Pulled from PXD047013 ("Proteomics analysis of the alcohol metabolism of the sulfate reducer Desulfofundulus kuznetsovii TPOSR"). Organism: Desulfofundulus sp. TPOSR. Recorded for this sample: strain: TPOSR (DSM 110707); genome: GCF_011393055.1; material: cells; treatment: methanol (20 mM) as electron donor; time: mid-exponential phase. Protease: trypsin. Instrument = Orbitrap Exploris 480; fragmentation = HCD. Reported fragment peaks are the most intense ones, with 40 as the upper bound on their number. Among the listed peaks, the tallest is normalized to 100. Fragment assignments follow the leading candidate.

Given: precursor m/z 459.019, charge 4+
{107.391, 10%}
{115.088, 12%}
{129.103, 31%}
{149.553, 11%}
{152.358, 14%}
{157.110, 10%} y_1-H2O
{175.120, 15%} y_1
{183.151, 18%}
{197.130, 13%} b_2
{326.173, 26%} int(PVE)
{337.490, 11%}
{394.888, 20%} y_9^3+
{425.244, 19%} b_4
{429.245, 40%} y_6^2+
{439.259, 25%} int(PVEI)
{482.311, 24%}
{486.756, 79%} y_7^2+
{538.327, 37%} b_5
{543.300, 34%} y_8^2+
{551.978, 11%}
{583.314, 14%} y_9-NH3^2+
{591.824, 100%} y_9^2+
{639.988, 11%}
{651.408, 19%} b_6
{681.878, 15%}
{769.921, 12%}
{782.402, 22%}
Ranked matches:
#1 VPVEILPIDLEHFRR [0.98]
PTMs: none; Molecular formula: C85H137N23O22; Monoisotopic mass: 1832.0309 Da; Source protein: DUF1638 domain-containing protein (SAMN02745219_01781, A0A1M6GPN2); Position in protein: 163-177; Order not shown by the fragments: V1-P2, V3-E4, L10-R14